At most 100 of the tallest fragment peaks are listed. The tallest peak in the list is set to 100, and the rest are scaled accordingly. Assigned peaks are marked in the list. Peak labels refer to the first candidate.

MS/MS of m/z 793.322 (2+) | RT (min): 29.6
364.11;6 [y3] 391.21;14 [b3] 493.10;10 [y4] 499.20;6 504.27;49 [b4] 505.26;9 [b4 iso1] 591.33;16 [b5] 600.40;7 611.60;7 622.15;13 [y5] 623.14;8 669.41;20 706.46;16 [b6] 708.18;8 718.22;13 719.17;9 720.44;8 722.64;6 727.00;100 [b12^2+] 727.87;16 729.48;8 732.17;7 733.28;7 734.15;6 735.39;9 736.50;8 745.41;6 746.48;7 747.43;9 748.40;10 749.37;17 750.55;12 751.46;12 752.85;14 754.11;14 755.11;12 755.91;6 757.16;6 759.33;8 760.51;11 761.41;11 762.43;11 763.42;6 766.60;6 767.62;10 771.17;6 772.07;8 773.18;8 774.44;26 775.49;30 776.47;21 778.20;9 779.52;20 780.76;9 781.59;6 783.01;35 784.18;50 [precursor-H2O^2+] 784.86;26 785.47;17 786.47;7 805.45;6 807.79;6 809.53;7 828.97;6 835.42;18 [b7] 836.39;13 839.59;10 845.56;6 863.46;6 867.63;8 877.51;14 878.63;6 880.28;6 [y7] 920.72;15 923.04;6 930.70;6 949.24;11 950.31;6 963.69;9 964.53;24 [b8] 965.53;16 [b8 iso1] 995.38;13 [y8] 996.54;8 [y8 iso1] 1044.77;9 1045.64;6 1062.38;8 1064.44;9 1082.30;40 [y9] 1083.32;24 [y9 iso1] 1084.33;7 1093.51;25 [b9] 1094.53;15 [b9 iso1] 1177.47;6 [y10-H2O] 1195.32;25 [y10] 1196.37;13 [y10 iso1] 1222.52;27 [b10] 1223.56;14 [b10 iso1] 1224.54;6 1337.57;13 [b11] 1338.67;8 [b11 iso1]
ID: KYVISDEEEEDDD
Assignment confidence: very high, 99%
Formula: C65H96N14O32
Calculated monoisotopic mass: 1584.6315 Da
Intensity explained: 43%
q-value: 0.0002
Source protein: RNA polymerase-associated protein LEO1 (LEO1, Q8WVC0)
Position in protein: 654-666

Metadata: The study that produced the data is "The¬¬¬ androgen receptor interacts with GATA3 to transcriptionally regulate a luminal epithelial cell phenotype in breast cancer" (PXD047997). Organism(s): Homo sapiens. The sample: material: breast cancer cell line chromatin; extract: chromatin immunoprecipitation (RIME). Proteins were proteolysed with trypsin. Instrument and fragmentation method: LTQ Orbitrap Velos, CID. Expect fragment mass errors of up to 0.5 m/z.